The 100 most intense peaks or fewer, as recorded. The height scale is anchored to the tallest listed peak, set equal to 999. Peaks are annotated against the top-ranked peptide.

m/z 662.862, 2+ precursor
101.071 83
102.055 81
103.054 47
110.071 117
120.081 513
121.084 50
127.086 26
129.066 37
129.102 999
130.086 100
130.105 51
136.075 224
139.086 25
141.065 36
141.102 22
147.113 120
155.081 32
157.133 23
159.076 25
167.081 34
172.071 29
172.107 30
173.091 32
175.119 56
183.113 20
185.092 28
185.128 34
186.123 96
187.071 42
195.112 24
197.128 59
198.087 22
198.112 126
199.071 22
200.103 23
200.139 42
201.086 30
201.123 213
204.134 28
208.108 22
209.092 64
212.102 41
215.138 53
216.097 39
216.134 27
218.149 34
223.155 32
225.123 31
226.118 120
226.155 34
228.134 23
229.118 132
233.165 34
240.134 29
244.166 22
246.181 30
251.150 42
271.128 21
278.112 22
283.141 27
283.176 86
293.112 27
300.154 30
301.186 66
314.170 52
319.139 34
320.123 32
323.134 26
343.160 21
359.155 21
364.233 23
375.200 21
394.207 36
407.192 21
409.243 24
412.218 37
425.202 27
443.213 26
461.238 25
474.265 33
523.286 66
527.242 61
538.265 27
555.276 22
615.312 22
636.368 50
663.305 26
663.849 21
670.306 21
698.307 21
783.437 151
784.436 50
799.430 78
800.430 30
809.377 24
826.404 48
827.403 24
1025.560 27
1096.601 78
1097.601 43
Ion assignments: {"147.11": "y1 +K", "246.18": "y2 +V", "409.24": "y3 +Y", "523.29": "y4 +N", "636.37": "y5 +I", "783.44": "y6 +F", "1025.56": "y7 +K(glut)", "1096.60": "y8 +A", "229.12": "b2 +VE", "300.15": "b3 +A", "129.10": "y1-18", "130.09": "y1-17", "201.12": "a2", "375.20": "int FIN", "425.20": "int EAK(glut)-18", "443.21": "int EAK(glut)", "461.24": "int AK(glut)F", "538.27": "int FINY", "102.06": "E immonium", "120.08": "F immonium", "136.08": "Y immonium", "121.08": "F immonium 13C", "130.11": "y1-18 13C", "784.44": "y6 13C", "1097.60": "y8 13C"}
Peptide call: VEAK(glut)FINYVK 90%
Chemical formula: C63H97N13O18
Intensity explained: 52%
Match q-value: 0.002
From protein: Nucleophosmin (Npm1, Q61937)

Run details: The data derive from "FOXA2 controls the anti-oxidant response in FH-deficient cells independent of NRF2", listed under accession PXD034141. The sample material stems from Mus musculus. The sample: strain: Fh1-/- clone 1 cell line; material: cells; genotype: Fh1 knockout; time: 48 hours culture; extract: RIME immunoprecipitation, on-bead tryptic digest. Protease used: trypsin. The spectra come from Q Exactive HF, and fragmentation was by HCD.